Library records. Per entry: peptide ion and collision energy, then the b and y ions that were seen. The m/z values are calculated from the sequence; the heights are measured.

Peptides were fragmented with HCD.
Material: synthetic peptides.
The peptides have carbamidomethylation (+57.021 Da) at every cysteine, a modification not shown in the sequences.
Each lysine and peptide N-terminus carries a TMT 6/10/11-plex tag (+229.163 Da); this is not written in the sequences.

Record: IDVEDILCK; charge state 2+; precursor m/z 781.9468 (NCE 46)
343.254	270	b1
376.276	230	y1
458.281	999	b2
536.306	230	y2
557.350	120	b3
649.390	120	y3
686.392	120	b4
762.474	60	y4
801.419	629	b5
877.501	20	y5
914.503	60	b6
1006.544	10	y6
1027.587	20	b7
1105.612	10	y7

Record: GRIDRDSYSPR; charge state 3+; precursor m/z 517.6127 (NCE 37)
175.119	719	y1
222.150	60	b2²⁺
272.172	200	y2
336.206	849	b4²⁺
359.204	210	y3
414.256	220	b5²⁺
440.717	839	y7²⁺
471.770	150	b6²⁺
515.286	80	b7²⁺
522.267	220	y4
554.773	60	y9²⁺
609.299	999	y5
640.333	110	b9²⁺
671.404	480	b4
688.860	749	b10²⁺
724.326	629	y6
880.427	190	y7

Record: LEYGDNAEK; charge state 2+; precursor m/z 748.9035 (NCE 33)
343.254	559	b1
376.276	669	y1
472.297	879	b2
505.318	250	y2
576.355	210	y3
635.360	320	b3
690.398	949	y4
692.382	130	b4
805.425	160	y5
807.409	999	b5
862.447	460	y6
921.452	220	b6
992.489	160	b7
1025.510	599	y7
1121.531	340	b8
1154.553	519	y8

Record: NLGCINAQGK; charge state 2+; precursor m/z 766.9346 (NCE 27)
344.213	999	b1
376.276	460	y1
433.297	929	y2
457.297	919	b2
514.319	400	b3
561.356	410	y3
632.393	480	y4
674.349	490	b4
746.436	779	y5
787.433	579	b5
859.520	280	y6
901.476	390	b6
972.513	370	b7
1019.551	180	y7
1076.572	739	y8
1100.572	320	b8
1189.656	360	y9

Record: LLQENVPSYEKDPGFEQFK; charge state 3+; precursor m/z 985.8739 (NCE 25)
343.254	30	b1
376.276	10	y1
456.338	20	b2
584.397	10	b3
651.403	10	y3
713.440	10	b4
777.440	30	y9²⁺
827.482	10	b5
880.503	20	b11²⁺
926.551	40	b6
938.017	380	b12²⁺
986.543	999	b13²⁺
1015.054	10	b14²⁺
1015.535	80	y13²⁺
1065.070	10	y14²⁺
1081.588	160	y7
1122.091	20	y15²⁺
1250.642	10	y17²⁺
1307.184	20	y18²⁺

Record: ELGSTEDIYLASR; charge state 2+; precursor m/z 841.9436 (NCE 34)
175.119	390	y1
262.151	80	y2
333.188	100	y3
359.213	839	b1
446.272	80	y4
472.297	350	b2
529.318	160	b3
609.336	100	y5
616.350	140	b4
717.398	90	b5
722.420	999	y6
837.446	180	y7
846.441	120	b6
961.468	949	b7
966.489	80	y8
1067.537	60	y9
1074.552	340	b8
1154.569	90	y10
1211.590	340	y11
1237.615	200	b9
1324.674	330	y12
1350.699	80	b10
1421.736	40	b11
1508.768	60	b12